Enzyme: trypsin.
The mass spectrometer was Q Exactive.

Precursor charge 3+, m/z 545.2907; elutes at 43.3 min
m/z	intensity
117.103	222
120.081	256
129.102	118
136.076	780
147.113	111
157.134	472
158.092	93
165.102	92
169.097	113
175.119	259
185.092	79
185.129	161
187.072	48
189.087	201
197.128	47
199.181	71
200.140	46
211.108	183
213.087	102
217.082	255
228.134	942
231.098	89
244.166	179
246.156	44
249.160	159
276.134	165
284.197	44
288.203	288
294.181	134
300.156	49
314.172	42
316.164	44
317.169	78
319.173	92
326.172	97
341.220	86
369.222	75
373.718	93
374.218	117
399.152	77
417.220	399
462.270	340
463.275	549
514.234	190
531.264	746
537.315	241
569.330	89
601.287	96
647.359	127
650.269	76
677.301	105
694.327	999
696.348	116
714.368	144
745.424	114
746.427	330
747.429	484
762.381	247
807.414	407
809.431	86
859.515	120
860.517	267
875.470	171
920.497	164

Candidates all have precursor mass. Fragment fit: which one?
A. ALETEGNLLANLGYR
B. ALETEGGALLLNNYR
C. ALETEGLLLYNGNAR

ALETEGLLLYNGNAR, labeled C.

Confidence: 0.99
Peaks accounted for:
- y6, 694.33
- imm Y, 136.08
- y5, 531.26
- a2, 157.13
- y7, 807.41
- y4, 417.22
- y1, 175.12
- y5-NH3, 514.23
- y8, 920.50
- b2, 185.13
- b7, 714.37
- y6-NH3, 677.30
- int(ET-H2O), 213.09
- b6, 601.29
- y1-NH3, 158.09
- int(ET), 231.10
- int(EGL), 300.16
- int(EG), 187.07
- int(GLL), 284.20
- y2, 246.16
- b3, 314.17